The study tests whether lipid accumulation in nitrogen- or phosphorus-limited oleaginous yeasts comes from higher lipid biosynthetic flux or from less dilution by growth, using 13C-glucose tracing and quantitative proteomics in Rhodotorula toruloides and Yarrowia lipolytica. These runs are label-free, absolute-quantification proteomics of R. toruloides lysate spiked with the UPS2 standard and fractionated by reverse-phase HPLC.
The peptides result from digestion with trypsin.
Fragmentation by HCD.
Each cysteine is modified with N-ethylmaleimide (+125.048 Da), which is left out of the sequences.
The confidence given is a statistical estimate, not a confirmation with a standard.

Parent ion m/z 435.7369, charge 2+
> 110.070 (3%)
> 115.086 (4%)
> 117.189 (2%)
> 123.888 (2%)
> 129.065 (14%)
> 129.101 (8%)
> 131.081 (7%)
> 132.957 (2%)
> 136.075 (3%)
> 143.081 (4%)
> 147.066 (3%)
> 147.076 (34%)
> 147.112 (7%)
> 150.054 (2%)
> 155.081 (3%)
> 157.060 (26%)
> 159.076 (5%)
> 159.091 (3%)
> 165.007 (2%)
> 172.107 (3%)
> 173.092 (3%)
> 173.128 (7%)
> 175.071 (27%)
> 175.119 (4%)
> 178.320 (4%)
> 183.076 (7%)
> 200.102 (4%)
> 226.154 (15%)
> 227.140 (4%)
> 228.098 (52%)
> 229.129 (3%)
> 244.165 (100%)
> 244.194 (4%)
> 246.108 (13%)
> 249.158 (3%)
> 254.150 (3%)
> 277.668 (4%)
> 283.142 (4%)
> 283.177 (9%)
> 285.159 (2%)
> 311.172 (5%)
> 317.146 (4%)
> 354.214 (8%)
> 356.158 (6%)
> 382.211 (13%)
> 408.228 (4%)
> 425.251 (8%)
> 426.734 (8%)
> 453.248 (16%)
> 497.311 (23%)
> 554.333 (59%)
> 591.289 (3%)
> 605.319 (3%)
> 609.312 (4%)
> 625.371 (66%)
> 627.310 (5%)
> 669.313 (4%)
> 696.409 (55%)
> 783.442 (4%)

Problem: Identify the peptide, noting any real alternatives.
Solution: SSAAGPGVPK (confidence 99%)

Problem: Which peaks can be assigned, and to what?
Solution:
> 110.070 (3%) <none>
> 115.086 (4%) <internal AA-CO>
> 117.189 (2%) <none>
> 123.888 (2%) <none>
> 129.065 (14%) <internal AG>
> 129.101 (8%) <y1-H2O>
> 131.081 (7%) <internal SA-CO>
> 132.957 (2%) <none>
> 136.075 (3%) <none>
> 143.081 (4%) <internal AA>
> 147.066 (3%) <none>
> 147.076 (34%) <a2>
> 147.112 (7%) <y1>
> 150.054 (2%) <none>
> 155.081 (3%) <internal GP>
> 157.060 (26%) <b2-H2O>
> 159.076 (5%) <internal SA>
> 159.091 (3%) <none>
> 165.007 (2%) <none>
> 172.107 (3%) <none>
> 173.092 (3%) <none>
> 173.128 (7%) <none>
> 175.071 (27%) <b2>
> 175.119 (4%) <none>
> 178.320 (4%) <none>
> 183.076 (7%) <none>
> 200.102 (4%) <internal AAG>
> 226.154 (15%) <y2-H2O>
> 227.140 (4%) <y2-NH3>
> 228.098 (52%) <b3-H2O>
> 229.129 (3%) <none>
> 244.165 (100%) <y2>
> 244.194 (4%) <none>
> 246.108 (13%) <b3>
> 249.158 (3%) <y5++>
> 254.150 (3%) <internal PGV>
> 277.668 (4%) <y6++>
> 283.142 (4%) <internal AGPG>
> 283.177 (9%) <none>
> 285.159 (2%) <none>
> 311.172 (5%) <internal GPGV>
> 317.146 (4%) <b4>
> 354.214 (8%) <none>
> 356.158 (6%) <b5-H2O>
> 382.211 (13%) <none>
> 408.228 (4%) <none>
> 425.251 (8%) <none>
> 426.734 (8%) <p-H2O++>
> 453.248 (16%) <none>
> 497.311 (23%) <y5>
> 554.333 (59%) <y6>
> 591.289 (3%) <none>
> 605.319 (3%) <none>
> 609.312 (4%) <none>
> 625.371 (66%) <y7>
> 627.310 (5%) <b8>
> 669.313 (4%) <none>
> 696.409 (55%) <y8>
> 783.442 (4%) <y9>

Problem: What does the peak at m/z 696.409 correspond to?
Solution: The ion y8 gives the peak at m/z 696.409; it corresponds to the last 8 residues (AAGPGVPK), charge 1+.